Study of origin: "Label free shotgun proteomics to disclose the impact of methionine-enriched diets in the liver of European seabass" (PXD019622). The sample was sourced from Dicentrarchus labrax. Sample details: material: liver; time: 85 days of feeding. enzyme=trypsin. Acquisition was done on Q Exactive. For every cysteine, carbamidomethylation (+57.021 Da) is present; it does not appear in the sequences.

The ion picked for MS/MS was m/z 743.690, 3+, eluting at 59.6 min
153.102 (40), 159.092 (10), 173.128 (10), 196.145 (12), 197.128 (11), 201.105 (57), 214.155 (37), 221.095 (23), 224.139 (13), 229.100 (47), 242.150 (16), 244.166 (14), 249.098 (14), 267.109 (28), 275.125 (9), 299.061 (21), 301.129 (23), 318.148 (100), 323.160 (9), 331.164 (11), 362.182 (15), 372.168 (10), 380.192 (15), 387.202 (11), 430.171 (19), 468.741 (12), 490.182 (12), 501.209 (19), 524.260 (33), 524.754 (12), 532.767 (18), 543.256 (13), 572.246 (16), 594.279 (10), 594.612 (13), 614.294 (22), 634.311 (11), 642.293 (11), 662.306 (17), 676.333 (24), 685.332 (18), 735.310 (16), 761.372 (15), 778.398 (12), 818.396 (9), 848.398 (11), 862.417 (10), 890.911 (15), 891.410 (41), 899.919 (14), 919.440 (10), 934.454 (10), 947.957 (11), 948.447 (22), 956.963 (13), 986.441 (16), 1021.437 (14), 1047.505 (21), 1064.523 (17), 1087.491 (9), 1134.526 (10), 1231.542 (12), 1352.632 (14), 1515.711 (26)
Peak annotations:
221.095 y2
318.148 y3
242.150 b2
778.398 b6
468.741 b8++
1064.523 b9
532.767 b9++
614.294 b10++
685.332 b12++
899.919 b15++
224.139 b2-H2O
387.202 b3-H2O
524.260 b4-H2O
662.306 b5-NH3
331.164 b5-H2O++
761.372 b6-NH3
862.417 b7-NH3
919.440 b8-NH3
1047.505 b9-NH3
1352.632 b12-NH3
676.333 b12-H2O++
1515.711 b13-NH3
890.911 b15-H2O++
891.410 b15-NH3++
214.155 a2
201.105 internal PM-CO
229.100 internal PM
249.098 internal HE-H2O
267.109 internal HE
275.125 internal HH
301.129 internal YH
362.182 internal HEL-H2O
372.168 internal AYH
380.192 internal HEL
430.171 internal YHE
501.209 internal AYHE
543.256 internal YHEL
Peptide: QIYHHVTGQYAAYHELPMA
Posterior probability: 99%
PTMs: none
Formula: C102H145N27O28S
Calculated monoisotopic mass: 2228.0473 Da
Matched intensity: 69%
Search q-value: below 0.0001
Residues whose order the peaks leave open: Q1-I2, Y3-V6, T7-G8, Y13-E15, M18-A19